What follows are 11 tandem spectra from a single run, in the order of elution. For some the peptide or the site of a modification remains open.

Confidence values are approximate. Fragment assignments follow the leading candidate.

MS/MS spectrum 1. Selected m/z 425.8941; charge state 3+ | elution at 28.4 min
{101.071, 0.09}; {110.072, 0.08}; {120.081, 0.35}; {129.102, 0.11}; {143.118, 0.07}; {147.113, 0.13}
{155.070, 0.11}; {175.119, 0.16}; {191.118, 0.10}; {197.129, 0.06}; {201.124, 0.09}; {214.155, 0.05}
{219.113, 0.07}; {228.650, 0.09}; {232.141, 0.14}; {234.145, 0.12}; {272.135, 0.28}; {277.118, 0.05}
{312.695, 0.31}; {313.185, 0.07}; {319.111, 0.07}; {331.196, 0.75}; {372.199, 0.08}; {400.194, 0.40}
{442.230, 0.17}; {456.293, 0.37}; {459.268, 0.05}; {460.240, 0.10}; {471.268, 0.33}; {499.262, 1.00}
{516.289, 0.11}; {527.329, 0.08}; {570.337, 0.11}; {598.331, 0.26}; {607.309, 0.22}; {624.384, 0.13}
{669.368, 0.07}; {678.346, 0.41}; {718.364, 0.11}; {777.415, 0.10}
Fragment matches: 147.113 = y1+, 234.145 = y2+, 331.196 = y3+, 460.240 = y4+, 607.309 = y5+, 678.346 = y6+, 777.415 = y7+, 272.135 = b2+, 400.194 = b4+, 499.262 = b5+, 598.331 = b6+, 669.368 = b7+, 129.102 = y1-H2O+, 313.185 = y3-H2O+, 442.230 = y4-H2O+, 372.199 = a4+, 471.268 = a5+, 570.337 = a6+, 191.118 = int(AF-CO), 219.113 = int(AF), 277.118 = int(FE), 120.081 = Imm-F
Peptide call: RN(+0.98)GAVVAFEPSK, 90%
Elemental formula: C56H90N16O18 | Calculated monoisotopic mass: 1274.6619 Da

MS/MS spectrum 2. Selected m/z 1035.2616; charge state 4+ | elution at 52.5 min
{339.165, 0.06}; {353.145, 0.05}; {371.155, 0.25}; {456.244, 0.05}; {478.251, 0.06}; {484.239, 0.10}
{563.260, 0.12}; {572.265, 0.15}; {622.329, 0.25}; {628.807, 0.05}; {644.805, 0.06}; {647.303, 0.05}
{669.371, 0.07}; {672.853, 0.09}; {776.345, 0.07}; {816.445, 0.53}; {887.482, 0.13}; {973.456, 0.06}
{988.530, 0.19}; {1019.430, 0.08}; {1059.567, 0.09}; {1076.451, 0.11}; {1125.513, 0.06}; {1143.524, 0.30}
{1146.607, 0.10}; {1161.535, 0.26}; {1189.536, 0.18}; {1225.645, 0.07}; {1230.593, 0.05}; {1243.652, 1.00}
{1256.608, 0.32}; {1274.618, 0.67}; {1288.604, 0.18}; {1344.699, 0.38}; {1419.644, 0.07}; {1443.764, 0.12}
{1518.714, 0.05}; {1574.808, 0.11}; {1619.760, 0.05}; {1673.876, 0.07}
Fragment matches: 478.251 = y4+, 816.445 = y7+, 887.482 = y8+, 988.530 = y9+, 1059.567 = y10+, 1146.607 = y11+, 1243.652 = y12+, 622.329 = y12++, 1344.699 = y13+, 672.853 = y13++, 1443.764 = y14+, 1574.808 = y15+, 1673.876 = y16+, 669.371 = b6+, 973.456 = b9+, 1161.535 = b11+, 1274.618 = b12+, 1225.645 = y12-H2O+, 1143.524 = b11-H2O+, 572.265 = b11-H2O++, 1256.608 = b12-H2O+, 628.807 = b12-H2O++, 371.155 = int(PASD), 484.239 = int(PASDI), 647.303 = int(PASDIY)
Peptide call: YVIGHVC(+57.02)SGSTIPASDIYENEGIVMVTPSATAPQLTETK isolated at M+2, 45%; else YVIGHVC(+57.02)SGSTLPASDIYENEGIVMVTPSATAPQLTETK isolated at M+2, 45%
These differ only by I and L, which have the same mass.

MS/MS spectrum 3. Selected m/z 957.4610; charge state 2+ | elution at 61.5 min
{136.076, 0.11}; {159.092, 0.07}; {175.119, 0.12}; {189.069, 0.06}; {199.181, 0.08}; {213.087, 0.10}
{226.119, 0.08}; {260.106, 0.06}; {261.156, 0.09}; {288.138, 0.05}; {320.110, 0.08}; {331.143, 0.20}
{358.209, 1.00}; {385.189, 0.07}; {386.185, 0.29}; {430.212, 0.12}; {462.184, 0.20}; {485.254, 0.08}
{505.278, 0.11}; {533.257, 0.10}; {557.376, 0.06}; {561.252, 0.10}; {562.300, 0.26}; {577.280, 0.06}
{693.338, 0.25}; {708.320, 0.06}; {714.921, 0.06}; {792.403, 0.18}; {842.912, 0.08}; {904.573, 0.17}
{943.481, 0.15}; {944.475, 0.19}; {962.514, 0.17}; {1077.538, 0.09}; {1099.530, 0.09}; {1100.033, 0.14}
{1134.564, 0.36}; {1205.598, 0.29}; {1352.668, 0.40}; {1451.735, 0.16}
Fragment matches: 261.156 = y3+, 358.209 = y4+, 505.278 = y5+, 562.300 = y6+, 693.338 = y7+, 792.403 = y8+, 962.514 = y10+, 1077.538 = y11+, 1134.564 = y12+, 1205.598 = y13+, 1352.668 = y14+, 1451.735 = y15+, 331.143 = b4+, 462.184 = b5+, 561.252 = b6+, 708.320 = b7+, 533.257 = a6+, 189.069 = int(MG), 260.106 = int(AMG), 288.138 = int(GMV), 320.110 = int(MGM)
Peptide call: AAMGMVFAGDGIVMGFPGGK isolated at M+1, 99%
Elemental formula: C85H133N21O23S3 | Calculated monoisotopic mass: 1911.9045 Da

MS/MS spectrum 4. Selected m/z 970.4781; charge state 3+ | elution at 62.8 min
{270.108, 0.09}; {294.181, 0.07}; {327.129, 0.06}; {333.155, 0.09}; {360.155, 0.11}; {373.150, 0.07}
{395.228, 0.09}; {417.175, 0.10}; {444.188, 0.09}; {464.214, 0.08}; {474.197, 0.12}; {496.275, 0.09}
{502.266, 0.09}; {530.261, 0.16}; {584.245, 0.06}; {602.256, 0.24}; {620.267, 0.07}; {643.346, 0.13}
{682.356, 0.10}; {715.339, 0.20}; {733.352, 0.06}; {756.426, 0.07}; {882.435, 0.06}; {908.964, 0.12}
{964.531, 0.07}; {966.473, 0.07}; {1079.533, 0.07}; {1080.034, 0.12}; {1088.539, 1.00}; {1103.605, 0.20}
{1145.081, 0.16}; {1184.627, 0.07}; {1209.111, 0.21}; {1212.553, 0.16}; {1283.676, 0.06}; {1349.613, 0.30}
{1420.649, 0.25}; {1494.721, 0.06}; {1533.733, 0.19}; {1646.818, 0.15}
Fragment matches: 294.181 = y2+, 395.228 = y3+, 496.275 = y4+, 682.356 = y5+, 882.435 = y7+, 1212.553 = y10+, 1349.613 = y11+, 1420.649 = y12+, 1533.733 = y13+, 1646.818 = y14+, 908.964 = y16++, 966.473 = y17++, 1088.539 = y19++, 1145.081 = y20++, 1209.111 = y22++, 620.267 = b7+, 733.352 = b8+, 1079.533 = y19-H2O++, 1080.034 = y19-NH3++, 270.108 = b3-H2O+, 327.129 = b4-H2O+, 474.197 = b5-H2O+, 602.256 = b7-H2O+, 715.339 = b8-H2O+, 333.155 = int(GFGA), 360.155 = int(PFD), 417.175 = int(EWT), 530.261 = int(PFDGI), 643.346 = int(PFDGII)
Peptide call: GTEGFGAIPFDGIILAHSNEAEWTTFK isolated at M+1, 99%
Elemental formula: C134H194N32O41 | Calculated monoisotopic mass: 2907.4079 Da

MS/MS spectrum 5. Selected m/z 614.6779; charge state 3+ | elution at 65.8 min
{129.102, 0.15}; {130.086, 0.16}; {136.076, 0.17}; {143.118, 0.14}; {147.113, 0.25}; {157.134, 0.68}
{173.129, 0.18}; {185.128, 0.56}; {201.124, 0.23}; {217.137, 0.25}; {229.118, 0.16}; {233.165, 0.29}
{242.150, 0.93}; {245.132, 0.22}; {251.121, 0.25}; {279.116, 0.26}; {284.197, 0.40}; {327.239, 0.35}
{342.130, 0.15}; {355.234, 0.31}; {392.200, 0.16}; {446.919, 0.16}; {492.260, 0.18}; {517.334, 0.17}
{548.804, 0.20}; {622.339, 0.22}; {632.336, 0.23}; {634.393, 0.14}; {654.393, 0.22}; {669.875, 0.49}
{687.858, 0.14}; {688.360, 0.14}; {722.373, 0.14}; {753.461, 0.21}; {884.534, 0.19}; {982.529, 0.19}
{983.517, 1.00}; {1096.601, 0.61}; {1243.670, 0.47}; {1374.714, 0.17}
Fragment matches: 147.113 = y1+, 517.334 = y5+, 654.393 = y6+, 753.461 = y7+, 983.517 = y9+, 492.260 = y9++, 1096.601 = y10+, 548.804 = y10++, 1243.670 = y11+, 622.339 = y11++, 1374.714 = y12+, 687.858 = y12++, 185.128 = b2+, 242.150 = b3+, 355.234 = b4+, 129.102 = y1-H2O+, 130.086 = y1-NH3+, 157.134 = a2+, 327.239 = a4+, 173.129 = int(SL-CO), 201.124 = int(SL), 217.137 = int(LM-CO), 229.118 = int(IN(+0.98)), 245.132 = int(LM), 251.121 = int(MF-CO), 279.116 = int(MF), 284.197 = int(GLL), 392.200 = int(LMF), 688.360 = y12++ M+1
Peptide call: IAGLLMFIN(+0.98)DVHSLGLK, 95%
Elemental formula: C85H140N20O23S | Calculated monoisotopic mass: 1841.0121 Da

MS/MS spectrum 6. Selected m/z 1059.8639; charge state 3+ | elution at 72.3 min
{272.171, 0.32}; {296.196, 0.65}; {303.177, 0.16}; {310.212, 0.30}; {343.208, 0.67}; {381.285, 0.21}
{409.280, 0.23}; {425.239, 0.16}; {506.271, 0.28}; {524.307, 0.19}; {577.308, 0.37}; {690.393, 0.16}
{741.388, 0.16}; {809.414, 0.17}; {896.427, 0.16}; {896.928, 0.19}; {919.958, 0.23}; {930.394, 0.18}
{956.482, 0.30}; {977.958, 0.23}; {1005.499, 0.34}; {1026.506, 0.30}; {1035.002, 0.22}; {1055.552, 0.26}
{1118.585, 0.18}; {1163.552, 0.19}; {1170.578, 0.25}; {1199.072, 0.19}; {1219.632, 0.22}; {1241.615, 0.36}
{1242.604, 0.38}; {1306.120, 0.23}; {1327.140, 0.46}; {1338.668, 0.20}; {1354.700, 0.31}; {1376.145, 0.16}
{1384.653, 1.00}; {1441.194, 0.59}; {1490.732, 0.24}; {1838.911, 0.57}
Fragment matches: 303.177 = y2+, 809.414 = y6+, 956.482 = y7+, 1055.552 = y8+, 1170.578 = y9+, 1241.615 = y10+, 1354.700 = y11+, 1838.911 = y15+, 919.958 = y15++, 1327.140 = y22++, 1384.653 = y23++, 1441.194 = y24++, 1490.732 = y25++, 1026.506 = y26+++, 296.196 = b3+, 409.280 = b4+, 524.307 = b5+, 1338.668 = b12+, 1376.145 = y23-NH3++, 381.285 = a4+, 310.212 = int(PVI), 425.239 = int(PVIN(+0.98))
Peptide call: VPVIN(+0.98)GLTNEYHPC(+57.02)QVLADVFTYIEQR isolated at M+1, 90%
Elemental formula: C143H218N36O44S | Calculated monoisotopic mass: 3175.5648 Da

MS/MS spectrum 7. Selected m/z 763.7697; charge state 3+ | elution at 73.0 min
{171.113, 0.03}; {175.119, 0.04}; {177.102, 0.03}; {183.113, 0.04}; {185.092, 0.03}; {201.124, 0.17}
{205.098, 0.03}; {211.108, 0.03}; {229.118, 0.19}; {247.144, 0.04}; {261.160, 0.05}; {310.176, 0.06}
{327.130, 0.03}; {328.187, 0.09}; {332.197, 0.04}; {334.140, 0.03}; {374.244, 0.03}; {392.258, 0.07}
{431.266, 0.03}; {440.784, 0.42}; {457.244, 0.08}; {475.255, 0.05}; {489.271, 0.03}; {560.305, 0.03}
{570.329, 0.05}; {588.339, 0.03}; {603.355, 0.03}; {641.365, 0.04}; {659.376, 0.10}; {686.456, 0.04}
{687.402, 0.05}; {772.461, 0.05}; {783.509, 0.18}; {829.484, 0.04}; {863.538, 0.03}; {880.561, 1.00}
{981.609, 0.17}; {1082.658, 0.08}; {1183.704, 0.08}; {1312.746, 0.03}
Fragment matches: 175.119 = y1+, 686.456 = y6+, 783.509 = y7+, 392.258 = y7++, 880.561 = y8+, 440.784 = y8++, 981.609 = y9+, 1082.658 = y10+, 1183.704 = y11+, 1312.746 = y12+, 687.402 = y19+++, 229.118 = b2+, 328.187 = b3+, 475.255 = b4+, 588.339 = b5+, 659.376 = b6+, 772.461 = b7+, 829.484 = b8+, 863.538 = y8-NH3+, 211.108 = b2-H2O+, 310.176 = b3-H2O+, 457.244 = b4-H2O+, 570.329 = b5-H2O+, 641.365 = b6-H2O+, 201.124 = a2+, 171.113 = int(IG), 177.102 = int(GF-CO), 205.098 = int(GF), 247.144 = int(VF), 261.160 = int(FL), 332.197 = int(FLA), 334.140 = int(GFE), 431.266 = int(VFLA)
Peptide call: EVVFLAIGFETTTPPTALIIR isolated at M+1, 99%
Elemental formula: C108H174N24O30 | Calculated monoisotopic mass: 2287.2828 Da

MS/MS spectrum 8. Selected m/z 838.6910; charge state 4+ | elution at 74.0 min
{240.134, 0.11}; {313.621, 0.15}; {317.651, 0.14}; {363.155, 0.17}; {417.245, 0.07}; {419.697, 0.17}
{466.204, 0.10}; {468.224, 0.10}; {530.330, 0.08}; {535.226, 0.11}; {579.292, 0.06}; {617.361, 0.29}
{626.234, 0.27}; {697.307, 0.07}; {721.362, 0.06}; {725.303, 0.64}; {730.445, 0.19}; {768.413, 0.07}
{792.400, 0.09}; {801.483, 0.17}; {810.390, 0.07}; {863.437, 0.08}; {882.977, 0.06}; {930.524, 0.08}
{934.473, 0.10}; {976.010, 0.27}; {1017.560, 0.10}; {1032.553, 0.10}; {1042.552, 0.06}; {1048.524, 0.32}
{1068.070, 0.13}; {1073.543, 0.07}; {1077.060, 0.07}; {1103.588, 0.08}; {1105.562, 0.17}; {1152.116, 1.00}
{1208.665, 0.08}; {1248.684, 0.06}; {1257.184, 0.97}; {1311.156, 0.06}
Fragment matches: 417.245 = y3+, 530.330 = y4+, 617.361 = y5+, 730.445 = y6+, 801.483 = y7+, 930.524 = y8+, 1017.560 = y9+, 882.977 = y15++, 976.010 = y17++, 1032.553 = y18++, 1068.070 = y19++, 1103.588 = y20++, 1152.116 = y21++, 768.413 = y21+++, 1208.665 = y22++, 1257.184 = y23++, 466.204 = b5+, 626.234 = b6+, 313.621 = b6++, 725.303 = b7+, 363.155 = b7++, 419.697 = b8++, 468.224 = b9++, 1048.524 = b10+, 1042.552 = b20++, 1311.156 = b25++, 1077.060 = b21-H2O++, 697.307 = a7+, 240.134 = int(PAA)
Peptide call: HGN(+0.98)GVC(+57.02)VLPLPAALGELRDISYSEAISLLER isolated at M+1, 90%
Elemental formula: C147H240N40O47S | Calculated monoisotopic mass: 3349.7340 Da

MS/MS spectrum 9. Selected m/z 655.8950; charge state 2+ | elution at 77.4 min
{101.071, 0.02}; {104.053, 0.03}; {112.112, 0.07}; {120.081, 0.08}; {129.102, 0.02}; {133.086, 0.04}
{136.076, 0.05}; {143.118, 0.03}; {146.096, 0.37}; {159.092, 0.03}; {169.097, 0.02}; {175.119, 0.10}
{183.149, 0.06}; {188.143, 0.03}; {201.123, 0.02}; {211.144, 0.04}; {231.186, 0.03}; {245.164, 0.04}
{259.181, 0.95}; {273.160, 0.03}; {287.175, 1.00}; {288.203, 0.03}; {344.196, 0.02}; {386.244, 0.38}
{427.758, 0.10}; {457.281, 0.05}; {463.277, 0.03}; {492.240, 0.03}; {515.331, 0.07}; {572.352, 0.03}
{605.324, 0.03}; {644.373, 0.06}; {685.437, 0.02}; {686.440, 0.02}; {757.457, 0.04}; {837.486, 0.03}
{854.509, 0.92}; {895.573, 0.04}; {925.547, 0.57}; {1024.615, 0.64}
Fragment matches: 175.119 = y1+, 288.203 = y2+, 515.331 = y4+, 644.373 = y5+, 757.457 = y6+, 854.509 = y7+, 427.758 = y7++, 925.547 = y8+, 463.277 = y8++, 1024.615 = y9+, 287.175 = b2+, 386.244 = b3+, 457.281 = b4+, 837.486 = y7-NH3+, 112.112 = a1+, 259.181 = a2+, 169.097 = int(AP), 183.149 = int(PI-CO), 211.144 = int(PI), 101.071 = Imm-Q, 120.081 = Imm-F
Peptide call: (+26.02)-IFVAPIEQVIR, 85%
Calculated monoisotopic mass: 1309.7758 Da

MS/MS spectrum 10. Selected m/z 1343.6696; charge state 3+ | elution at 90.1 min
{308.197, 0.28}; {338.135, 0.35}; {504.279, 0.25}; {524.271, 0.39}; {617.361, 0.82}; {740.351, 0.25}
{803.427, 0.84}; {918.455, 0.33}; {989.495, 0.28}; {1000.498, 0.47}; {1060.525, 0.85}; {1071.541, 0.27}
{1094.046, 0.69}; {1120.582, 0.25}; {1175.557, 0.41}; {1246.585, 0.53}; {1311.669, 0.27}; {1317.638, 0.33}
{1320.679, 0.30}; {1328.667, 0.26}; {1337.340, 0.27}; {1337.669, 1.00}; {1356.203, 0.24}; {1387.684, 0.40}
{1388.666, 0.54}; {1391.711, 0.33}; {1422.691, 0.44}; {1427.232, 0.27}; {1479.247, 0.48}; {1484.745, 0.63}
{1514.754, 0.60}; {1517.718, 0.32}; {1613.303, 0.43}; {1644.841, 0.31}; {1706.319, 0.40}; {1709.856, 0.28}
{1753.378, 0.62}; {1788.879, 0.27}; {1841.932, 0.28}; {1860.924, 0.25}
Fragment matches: 504.279 = y4+, 617.361 = y5+, 803.427 = y7+, 918.455 = y8+, 989.495 = y9+, 1060.525 = y10+, 1175.557 = y11+, 1246.585 = y12+, 1317.638 = y13+, 1388.666 = y14+, 1517.718 = y15+, 1788.879 = y18+, 1094.046 = y21++, 1422.691 = y27++, 1479.247 = y28++, 1514.754 = y29++, 1644.841 = y31++, 1860.924 = y35++, 308.197 = b3+, 524.271 = b5+, 740.351 = b7+, 1000.498 = b9+, 1071.541 = b10+, 1484.745 = b14+, 1841.932 = b17+, 1120.582 = b20++, 1320.679 = b24++, 1356.203 = b25++, 1391.711 = b26++, 1427.232 = b27++, 1613.303 = b31++, 1706.319 = b33++, 1709.856 = b16-NH3+, 1311.669 = b24-H2O++, 1337.340 = precursor-H2O+++, 1337.669 = precursor-NH3+++
Peptide call: PPLSESEFLALATQELDRIEATVEAAADAADADIEISR isolated at M+1, 99%
Elemental formula: C173H279N45O65 | Calculated monoisotopic mass: 4026.9910 Da

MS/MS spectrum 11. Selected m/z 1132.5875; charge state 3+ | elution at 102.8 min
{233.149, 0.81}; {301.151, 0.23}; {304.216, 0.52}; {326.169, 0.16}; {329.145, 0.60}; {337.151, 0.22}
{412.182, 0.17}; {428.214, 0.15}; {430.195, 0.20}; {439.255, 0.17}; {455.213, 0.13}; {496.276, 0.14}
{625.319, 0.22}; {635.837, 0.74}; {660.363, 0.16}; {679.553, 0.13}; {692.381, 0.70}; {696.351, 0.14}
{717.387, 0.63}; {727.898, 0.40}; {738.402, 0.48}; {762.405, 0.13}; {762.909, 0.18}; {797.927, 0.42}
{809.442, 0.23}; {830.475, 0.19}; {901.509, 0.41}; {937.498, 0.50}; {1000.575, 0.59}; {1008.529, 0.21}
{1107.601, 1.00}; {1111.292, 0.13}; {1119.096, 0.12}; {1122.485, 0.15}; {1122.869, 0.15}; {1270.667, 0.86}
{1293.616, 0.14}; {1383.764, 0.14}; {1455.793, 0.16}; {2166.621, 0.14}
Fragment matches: 233.149 = y2+, 496.276 = b5+, 625.319 = b6+, 738.402 = b7+, 809.442 = b8+, 937.498 = b10+, 1008.529 = b11+, 1107.601 = b12+, 1270.667 = b13+, 301.151 = int(ASAA), 326.169 = int(EPV), 329.145 = int(VDGG), 439.255 = int(PVEI), 455.213 = int(EPVE)
Peptide call: IGEPVEIAGAAVYLASAASTFM(+15.99)TGQALVVDGGVTI isolated at M+1, 90%
Elemental formula: C151H244N36O50S | Calculated monoisotopic mass: 3393.7378 Da

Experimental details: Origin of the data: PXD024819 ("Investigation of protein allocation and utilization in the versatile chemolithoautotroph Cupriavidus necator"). Origin (species): Cupriavidus necator H16. Sample conditions: strain: H16 (DSM 428); genome: GCA_000009285.2; material: whole cells; setting: chemostat steady state; medium: minimal medium, ammonium limitation (fructose carbon source); dilution rate: 0.20 per hour. Enzyme used for proteolysis: trypsin. Measured on Q Exactive HF (HCD).